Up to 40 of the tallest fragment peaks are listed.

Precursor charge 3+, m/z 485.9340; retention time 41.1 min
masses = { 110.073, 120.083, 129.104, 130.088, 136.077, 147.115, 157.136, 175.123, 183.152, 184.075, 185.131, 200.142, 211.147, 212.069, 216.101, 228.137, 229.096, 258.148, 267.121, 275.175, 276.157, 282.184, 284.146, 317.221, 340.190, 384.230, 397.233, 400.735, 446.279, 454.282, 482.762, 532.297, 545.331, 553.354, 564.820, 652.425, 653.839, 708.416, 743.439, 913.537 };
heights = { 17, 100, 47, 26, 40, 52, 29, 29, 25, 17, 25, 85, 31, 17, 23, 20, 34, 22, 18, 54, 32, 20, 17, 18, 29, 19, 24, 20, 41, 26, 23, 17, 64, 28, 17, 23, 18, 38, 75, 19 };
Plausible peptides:
1. NNVSQNFVVHGLK | very strong
Modified residues: none | Theoretical neutral mass: 1454.7630 Da | Precursor error: +11.8 ppm | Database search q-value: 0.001 | Precursor neutral mass: 1454.780 Da
Fragment ions: 110.073 is imm. H, 120.083 is imm. F, 129.104 is y1-18, 130.088 is y1-17, 147.115 is y1, 212.069 is b2-17, 229.096 is b2, 317.221 is y3, 454.282 is y4, 553.354 is y5, 564.820 is y10^2, 652.425 is y6, 913.537 is y8

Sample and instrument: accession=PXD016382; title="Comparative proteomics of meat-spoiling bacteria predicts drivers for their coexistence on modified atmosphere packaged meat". Sample conditions: material: bacterial cells; medium: meat simulation medium; time: exponential growth phase. Peptides were produced with trypsin as the protease. Recorded with HCD fragmentation (instrument: Q Exactive HF-X).